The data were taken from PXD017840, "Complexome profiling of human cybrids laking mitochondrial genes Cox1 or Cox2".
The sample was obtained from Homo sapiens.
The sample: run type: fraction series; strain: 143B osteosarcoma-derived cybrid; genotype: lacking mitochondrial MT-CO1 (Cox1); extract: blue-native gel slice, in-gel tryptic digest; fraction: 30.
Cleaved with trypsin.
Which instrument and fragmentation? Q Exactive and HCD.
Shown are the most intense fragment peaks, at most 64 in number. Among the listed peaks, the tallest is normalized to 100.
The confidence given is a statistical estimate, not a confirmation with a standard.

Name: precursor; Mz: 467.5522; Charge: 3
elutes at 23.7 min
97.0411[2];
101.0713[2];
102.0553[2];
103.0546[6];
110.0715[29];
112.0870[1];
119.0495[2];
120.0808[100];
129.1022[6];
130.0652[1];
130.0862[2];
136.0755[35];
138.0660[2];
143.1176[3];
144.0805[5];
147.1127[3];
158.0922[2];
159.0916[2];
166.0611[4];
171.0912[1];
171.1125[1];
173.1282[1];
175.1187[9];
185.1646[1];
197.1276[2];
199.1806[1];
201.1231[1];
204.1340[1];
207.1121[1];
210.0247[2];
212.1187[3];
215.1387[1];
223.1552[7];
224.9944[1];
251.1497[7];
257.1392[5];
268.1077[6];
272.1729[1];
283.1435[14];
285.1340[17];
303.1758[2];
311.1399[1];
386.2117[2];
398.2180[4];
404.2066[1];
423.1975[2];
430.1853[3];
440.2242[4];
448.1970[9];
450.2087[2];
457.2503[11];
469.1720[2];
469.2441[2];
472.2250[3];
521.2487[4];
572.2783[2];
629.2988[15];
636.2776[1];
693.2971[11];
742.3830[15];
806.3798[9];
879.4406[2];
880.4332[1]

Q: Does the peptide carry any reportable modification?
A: Yes. Present: oxidation on M9.

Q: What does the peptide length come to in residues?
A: It has 11 residues.

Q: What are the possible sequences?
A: FYFHLGDAM[Oxidation]QR [high]

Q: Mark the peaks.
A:
m/z 101.0713: imm. Q
m/z 110.0715: imm. H
m/z 112.0870: imm. R-17
m/z 120.0808: imm. F
m/z 136.0755: imm. Y
m/z 143.1176: internal-LG-28
m/z 158.0922: y1-17
m/z 171.1125: internal-LG
m/z 175.1187: y1
m/z 223.1552: internal-HL-28
m/z 251.1497: internal-HL
m/z 257.1392: internal-FH-28
m/z 283.1435: a2
m/z 285.1340: internal-FH
m/z 303.1758: y2
m/z 311.1399: b2
m/z 386.2117: y3-64
m/z 398.2180: internal-FHL
m/z 423.1975: internal-HLGD
m/z 440.2242: y8-64^2
m/z 448.1970: internal-YFH
m/z 450.2087: y3
m/z 457.2503: y4-64
m/z 472.2250: y8^2
m/z 521.2487: y4
m/z 572.2783: y5-64
m/z 629.2988: y6-64
m/z 636.2776: y5
m/z 693.2971: y6
m/z 742.3830: y7-64
m/z 806.3798: y7
m/z 879.4406: y8-64

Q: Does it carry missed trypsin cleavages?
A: Count: 0.